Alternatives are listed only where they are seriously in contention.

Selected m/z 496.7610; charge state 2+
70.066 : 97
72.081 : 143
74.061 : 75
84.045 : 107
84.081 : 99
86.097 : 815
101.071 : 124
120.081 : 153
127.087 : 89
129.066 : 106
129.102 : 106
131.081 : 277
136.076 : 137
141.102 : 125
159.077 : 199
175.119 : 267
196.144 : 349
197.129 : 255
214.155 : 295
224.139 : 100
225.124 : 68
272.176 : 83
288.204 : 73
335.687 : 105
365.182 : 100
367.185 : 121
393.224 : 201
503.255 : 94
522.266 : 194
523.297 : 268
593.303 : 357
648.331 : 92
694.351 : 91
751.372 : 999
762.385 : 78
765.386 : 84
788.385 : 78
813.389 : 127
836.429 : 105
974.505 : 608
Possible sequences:
- QIGTAEFAR (confidence 0.99)
Chemical formula: C43H69N13O14
Theoretical neutral mass: 991.5087 Da
Error: -1.3 ppm
Share of listed intensity explained: 57%
Bonds covered: 6 of 8
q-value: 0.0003
Species: Pseudomonas aeruginosa
Order not shown by the fragments: Q1-I2, F7-A8
Peak annotations:
m/z 74.061: imm T
m/z 84.045: imm E-18
m/z 86.097: imm L/I
m/z 101.071: a1
m/z 120.081: imm F
m/z 131.081: int(GT-28)
m/z 159.077: int(GT)
m/z 175.119: y1
m/z 214.155: a2
m/z 224.139: b2-18
m/z 225.124: b2-17
m/z 367.185: y7-18^2
m/z 393.224: y3
m/z 522.266: y4
m/z 593.303: y5
m/z 694.351: y6
m/z 751.372: y7

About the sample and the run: Sample organism: Pseudomonas aeruginosa BWHPSA046. Conditions of this sample: strain: PAO1; material: total cell lysate; extract: streptavidin enrichment of desthiobiotin-clicked proteins. Proteolysis: trypsin. Acquisition instrument: Q Exactive Plus. Where isotope peaks gave a fragment's charge, it was converted to its singly charged m/z.